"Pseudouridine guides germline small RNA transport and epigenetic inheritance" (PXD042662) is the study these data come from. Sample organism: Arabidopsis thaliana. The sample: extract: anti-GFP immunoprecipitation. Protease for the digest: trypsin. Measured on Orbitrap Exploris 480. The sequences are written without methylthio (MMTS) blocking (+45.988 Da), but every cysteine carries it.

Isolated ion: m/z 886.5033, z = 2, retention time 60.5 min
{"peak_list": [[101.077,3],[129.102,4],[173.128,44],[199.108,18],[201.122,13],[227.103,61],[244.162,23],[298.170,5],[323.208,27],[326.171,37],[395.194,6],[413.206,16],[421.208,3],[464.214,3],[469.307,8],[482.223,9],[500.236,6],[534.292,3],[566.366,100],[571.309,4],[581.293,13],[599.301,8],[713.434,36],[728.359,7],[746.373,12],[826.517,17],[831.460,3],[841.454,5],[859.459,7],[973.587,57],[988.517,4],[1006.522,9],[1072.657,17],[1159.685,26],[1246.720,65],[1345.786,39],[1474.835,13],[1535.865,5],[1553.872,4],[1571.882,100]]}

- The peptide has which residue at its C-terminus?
  That is lysine (K).

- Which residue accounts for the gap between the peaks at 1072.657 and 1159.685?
  A difference of 87.028 is observed; it matches serine (S), residue mass 87.032.

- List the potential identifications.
  * TVPEVSSVFIFPPKPK	0.99

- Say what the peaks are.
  [(566.366, "y5"), (1571.882, "y14"), (1246.720, "y11"), (227.103, "internal-PE"), (973.587, "y8"), (173.128, "a2"), (1345.786, "y12"), (326.171, "internal-VPE"), (713.434, "y6"), (323.208, "internal-PPK"), (1159.685, "y10"), (244.162, "y2"), (199.108, "internal-PE-28"), (826.517, "y7"), (1072.657, "y9"), (1474.835, "y13"), (201.122, "b2"), (599.301, "internal-PEVSSV"), (500.236, "internal-PEVSS"), (129.102, "y1-18"), (1553.872, "y14-18"), (421.208, "internal-SSVF")]

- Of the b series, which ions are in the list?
  b2.

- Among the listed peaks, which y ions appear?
  y2, y5, y6, y7, y8, y9, y10, y11, y12, y13 and y14.

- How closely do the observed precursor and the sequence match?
  The calculated m/z comes out at 886.5033, for an error of 0.0 ppm.